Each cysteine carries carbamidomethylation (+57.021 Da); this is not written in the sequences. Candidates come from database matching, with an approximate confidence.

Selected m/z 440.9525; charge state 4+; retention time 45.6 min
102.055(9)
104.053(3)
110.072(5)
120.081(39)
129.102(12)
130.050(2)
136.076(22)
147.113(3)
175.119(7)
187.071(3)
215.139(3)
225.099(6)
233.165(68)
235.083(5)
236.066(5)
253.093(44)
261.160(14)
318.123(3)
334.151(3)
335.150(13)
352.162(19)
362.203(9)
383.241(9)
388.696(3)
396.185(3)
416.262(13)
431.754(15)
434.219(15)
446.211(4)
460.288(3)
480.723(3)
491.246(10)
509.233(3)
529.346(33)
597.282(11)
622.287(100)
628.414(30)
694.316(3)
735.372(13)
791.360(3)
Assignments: 102.055 immonium E, 104.053 immonium M, 110.072 immonium H, 136.076 immonium Y, 175.119 y1, 318.123 y2-NH3, 335.150 y2, 388.696 b7++, 434.219 y3, 446.211 b8++, 480.723 b9-H2O++, 509.233 b10-H2O++, 597.282 y4
Likeliest peptide: LHHMSVADSGEYVCR, highly likely
Mods: only the fixed ones; Theoretical neutral mass: 1759.7770 Da; Share of listed intensity explained: 18%; Cleavages seen: 6 of 14; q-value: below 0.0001; Protein: Basement membrane-specific heparan sulfate proteoglycan core protein (Hspg2, Q05793); Position in protein: 2008-2022; Species: Mus musculus
Probably mixed in: FIMESGAK (2+), giving 147.113 y1, 261.160 b2, 362.203 y4, 491.246 y5, 622.287 y6, 735.372 y7

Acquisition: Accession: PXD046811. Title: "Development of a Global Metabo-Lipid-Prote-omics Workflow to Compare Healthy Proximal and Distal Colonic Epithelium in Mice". The sample material stems from Mus musculus. The sample: genotype: wild type; health: healthy. The protease here was trypsin. Fragmentation: HCD; instrument: Q Exactive HF-X.